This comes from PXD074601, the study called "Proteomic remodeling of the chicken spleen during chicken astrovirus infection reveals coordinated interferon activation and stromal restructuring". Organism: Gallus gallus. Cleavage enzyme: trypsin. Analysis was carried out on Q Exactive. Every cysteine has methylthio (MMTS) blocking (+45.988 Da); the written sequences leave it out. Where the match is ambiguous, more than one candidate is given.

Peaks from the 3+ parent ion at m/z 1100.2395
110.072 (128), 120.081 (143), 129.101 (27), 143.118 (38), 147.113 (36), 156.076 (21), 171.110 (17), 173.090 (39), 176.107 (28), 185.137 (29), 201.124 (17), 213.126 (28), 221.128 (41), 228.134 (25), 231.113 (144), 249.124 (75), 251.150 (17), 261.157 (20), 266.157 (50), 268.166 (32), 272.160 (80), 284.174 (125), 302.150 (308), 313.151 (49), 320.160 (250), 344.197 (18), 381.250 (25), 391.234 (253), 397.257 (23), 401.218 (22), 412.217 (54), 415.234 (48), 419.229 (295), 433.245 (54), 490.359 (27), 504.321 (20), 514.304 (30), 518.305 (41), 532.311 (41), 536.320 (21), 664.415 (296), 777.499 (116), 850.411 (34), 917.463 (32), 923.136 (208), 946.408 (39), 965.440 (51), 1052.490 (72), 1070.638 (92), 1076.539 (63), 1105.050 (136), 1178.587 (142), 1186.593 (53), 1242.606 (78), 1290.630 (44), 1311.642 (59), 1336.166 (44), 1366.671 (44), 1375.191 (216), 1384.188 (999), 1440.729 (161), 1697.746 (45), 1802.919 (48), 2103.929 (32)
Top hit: FTAVIPTNVFGPHDNFNIEDGHVLPGLIHK
Probability correct: 0.99
PTMs: none | Precursor mass error: +1.0 ppm | Intensity explained: 79% | Bonds covered: 15 of 29 | Protein: GDP-L-fucose synthase (TSTA3, A0A8V0XUH8) | Species: Gallus gallus | Measured neutral mass: 3297.697 Da | Order not shown by the fragments: F1-T2, P6-V9, P12-D14, N15-D20, G21-V23, G26-L27
Peak assignments: 147.11 [y1], 284.17 [y2], 397.26 [y3], 664.42 [y6], 777.50 [y7], 1070.64 [y10], 1802.92 [y16], 1076.54 [y19²⁺], 1105.05 [y20²⁺], 1178.59 [y21²⁺], 1384.19 [y25²⁺], 1440.73 [y26²⁺], 249.12 [b2], 320.16 [b3], 419.23 [b4], 532.31 [b5], 1366.67 [b25²⁺], 129.10 [y1-H2O], 1375.19 [y25-H2O²⁺], 231.11 [b2-H2O], 302.15 [b3-H2O], 401.22 [b4-H2O], 514.30 [b5-H2O], 221.13 [a2], 391.23 [a4], 173.09 [int(TA)], 228.13 [int(NI)], 251.15 [int(IH)], 268.17 [int(LPG)], 272.16 [int(TAV)], 313.15 [int(PTN)], 381.25 [int(AVIP)], 412.22 [int(PTNV)], 518.31 [int(PGLIH)], 110.07 [imm(H)], 120.08 [imm(F)]